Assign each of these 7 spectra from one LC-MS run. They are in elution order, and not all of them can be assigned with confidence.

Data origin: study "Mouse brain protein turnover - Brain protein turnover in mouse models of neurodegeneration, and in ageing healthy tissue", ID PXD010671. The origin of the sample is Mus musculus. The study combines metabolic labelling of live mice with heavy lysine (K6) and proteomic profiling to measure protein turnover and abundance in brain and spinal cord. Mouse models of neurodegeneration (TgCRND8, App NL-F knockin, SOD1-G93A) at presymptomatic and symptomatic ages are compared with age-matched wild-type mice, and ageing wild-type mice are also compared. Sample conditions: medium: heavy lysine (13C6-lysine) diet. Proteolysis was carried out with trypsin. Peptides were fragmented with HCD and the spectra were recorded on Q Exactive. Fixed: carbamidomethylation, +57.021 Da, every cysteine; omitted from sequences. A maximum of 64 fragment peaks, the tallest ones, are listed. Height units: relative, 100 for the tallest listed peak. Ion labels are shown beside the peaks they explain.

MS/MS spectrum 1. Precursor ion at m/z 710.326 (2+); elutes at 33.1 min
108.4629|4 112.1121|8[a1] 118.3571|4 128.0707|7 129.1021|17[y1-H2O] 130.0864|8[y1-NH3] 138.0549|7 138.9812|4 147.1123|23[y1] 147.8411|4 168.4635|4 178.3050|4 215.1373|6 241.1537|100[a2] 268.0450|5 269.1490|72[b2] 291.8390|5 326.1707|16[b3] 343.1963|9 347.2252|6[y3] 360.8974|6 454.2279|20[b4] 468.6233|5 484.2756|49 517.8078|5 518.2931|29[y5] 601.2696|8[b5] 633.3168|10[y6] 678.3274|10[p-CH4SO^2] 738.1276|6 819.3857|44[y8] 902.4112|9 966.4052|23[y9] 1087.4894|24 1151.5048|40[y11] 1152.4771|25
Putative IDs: {"[Delta:H(2)C(2)]-LEGQM[Oxidation]GEDGNSIK": 0.85}
Neutral mass: 1418.637 Da

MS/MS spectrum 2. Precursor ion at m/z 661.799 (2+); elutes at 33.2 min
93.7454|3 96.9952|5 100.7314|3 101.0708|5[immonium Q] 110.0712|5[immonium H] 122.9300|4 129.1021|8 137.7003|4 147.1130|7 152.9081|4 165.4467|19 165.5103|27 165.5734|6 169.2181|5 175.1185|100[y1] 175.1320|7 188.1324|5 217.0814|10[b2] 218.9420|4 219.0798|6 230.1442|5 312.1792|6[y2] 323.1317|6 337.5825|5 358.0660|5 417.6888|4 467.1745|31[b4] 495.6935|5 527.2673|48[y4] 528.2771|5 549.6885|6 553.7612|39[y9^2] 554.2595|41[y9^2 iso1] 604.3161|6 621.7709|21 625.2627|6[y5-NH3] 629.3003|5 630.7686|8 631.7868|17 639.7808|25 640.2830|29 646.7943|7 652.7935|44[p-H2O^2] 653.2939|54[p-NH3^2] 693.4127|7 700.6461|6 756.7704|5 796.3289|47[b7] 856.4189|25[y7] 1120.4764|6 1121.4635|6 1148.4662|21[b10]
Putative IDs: {"SELDTIDSQHR and a sodium ion in place of a proton (+21.982 Da), position not fixed by the fragments": 0.90}
Neutral mass: 1321.583 Da

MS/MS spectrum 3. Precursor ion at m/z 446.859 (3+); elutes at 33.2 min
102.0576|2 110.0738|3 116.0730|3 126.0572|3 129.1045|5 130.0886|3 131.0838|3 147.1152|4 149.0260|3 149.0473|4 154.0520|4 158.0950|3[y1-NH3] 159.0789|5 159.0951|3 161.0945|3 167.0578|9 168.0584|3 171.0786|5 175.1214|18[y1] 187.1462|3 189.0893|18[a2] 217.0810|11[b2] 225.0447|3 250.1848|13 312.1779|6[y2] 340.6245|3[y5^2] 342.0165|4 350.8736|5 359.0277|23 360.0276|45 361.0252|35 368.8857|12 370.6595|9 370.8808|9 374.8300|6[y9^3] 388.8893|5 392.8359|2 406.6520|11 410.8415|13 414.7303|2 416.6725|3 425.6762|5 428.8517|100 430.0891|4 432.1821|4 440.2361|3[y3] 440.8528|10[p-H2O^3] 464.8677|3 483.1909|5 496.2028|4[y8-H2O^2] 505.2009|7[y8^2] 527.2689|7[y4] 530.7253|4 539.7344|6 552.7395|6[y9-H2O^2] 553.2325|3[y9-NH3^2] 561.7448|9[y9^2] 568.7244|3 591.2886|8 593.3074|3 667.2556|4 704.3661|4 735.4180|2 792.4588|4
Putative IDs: {"SELDTIDSQHR with a calcium ion in place of two protons (+37.947 Da) (unlocalised)": 0.90}
Neutral mass: 1337.555 Da

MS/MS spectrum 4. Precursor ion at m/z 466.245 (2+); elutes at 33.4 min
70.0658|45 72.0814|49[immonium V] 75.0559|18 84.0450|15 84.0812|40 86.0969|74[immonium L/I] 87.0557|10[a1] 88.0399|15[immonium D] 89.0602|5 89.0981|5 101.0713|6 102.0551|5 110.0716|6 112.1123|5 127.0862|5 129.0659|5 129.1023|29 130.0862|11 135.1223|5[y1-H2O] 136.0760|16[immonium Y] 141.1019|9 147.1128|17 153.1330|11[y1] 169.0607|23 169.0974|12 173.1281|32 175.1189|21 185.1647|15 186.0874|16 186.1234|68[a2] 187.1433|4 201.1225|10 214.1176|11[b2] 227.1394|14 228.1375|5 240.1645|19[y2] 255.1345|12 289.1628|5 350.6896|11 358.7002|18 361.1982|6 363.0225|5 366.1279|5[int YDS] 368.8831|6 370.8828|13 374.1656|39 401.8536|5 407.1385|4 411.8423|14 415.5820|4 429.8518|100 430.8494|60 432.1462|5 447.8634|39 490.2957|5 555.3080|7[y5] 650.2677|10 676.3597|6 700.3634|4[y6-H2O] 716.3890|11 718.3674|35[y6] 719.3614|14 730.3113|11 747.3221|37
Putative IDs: {"NVYDSISK[Label:13C(6)]": 0.45}
Neutral mass: 930.475 Da

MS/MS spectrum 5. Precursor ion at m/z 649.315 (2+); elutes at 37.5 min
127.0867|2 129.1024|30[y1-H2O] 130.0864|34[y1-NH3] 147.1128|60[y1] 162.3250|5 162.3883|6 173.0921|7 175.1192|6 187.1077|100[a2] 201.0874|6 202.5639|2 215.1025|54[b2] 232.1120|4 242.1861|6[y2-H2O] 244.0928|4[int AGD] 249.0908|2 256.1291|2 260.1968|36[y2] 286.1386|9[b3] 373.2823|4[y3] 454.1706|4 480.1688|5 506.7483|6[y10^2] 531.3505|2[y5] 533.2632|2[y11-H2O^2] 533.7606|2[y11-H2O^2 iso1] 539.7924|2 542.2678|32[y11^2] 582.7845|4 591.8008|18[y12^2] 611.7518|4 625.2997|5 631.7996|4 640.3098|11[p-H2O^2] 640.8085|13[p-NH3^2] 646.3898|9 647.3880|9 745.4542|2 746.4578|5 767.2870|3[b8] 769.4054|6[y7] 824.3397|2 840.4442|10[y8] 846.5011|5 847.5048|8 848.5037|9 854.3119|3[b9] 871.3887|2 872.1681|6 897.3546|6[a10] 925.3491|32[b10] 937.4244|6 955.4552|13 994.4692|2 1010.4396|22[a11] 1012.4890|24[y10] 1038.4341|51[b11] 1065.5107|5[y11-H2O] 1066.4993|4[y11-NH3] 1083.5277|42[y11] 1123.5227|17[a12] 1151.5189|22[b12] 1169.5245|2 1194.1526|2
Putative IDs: {"DVAGDASESALLK, carrying a sodium ion in place of a proton (+21.982 Da) at an undetermined site": 0.90}
Source protein: Sodium/potassium-transporting ATPase subunit alpha-3 (Atp1a3, Q6PIC6); Location: 436-448; Protein's organism: Mus musculus; Neutral mass: 1296.615 Da

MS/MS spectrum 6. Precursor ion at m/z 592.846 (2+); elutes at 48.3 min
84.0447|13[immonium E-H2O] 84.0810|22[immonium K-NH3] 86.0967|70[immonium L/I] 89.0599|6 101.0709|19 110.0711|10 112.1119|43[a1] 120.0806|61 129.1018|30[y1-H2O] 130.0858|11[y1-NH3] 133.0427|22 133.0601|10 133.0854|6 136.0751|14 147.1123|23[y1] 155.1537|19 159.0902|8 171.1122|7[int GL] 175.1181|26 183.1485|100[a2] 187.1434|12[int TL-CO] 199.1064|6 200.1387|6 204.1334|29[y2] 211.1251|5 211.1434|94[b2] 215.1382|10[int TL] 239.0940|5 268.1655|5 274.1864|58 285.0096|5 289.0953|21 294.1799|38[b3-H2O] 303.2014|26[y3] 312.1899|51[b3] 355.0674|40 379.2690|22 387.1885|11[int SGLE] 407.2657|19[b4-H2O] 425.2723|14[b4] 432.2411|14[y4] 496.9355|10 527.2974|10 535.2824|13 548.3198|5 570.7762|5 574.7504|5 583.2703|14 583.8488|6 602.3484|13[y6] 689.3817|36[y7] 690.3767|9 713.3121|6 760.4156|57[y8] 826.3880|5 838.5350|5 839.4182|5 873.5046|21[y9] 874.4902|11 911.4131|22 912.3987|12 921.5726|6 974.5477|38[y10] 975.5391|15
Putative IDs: {"[Delta:H(2)C(2)]-IATLASGLEVGK": 0.85}
Source protein: Sodium/potassium-transporting ATPase subunit alpha-3 (Atp1a3, Q6PIC6); Location: 260-271; Protein's organism: Mus musculus; Neutral mass: 1183.677 Da

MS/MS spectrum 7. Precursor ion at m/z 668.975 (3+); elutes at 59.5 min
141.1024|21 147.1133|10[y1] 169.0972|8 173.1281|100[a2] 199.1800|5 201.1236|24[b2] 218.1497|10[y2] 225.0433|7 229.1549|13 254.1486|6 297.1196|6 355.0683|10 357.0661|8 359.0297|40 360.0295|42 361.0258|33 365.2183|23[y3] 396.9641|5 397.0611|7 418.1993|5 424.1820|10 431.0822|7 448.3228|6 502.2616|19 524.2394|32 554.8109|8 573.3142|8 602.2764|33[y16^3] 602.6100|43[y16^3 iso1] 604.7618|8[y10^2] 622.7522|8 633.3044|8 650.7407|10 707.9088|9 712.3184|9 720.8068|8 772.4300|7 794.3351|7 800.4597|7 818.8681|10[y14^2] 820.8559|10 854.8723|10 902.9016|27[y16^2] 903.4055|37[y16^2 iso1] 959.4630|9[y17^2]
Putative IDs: {"SLPASLVEPDFVMTDFAK, carrying a calcium ion in place of two protons (+37.947 Da) at an undetermined site": 0.40}
Neutral mass: 2003.903 Da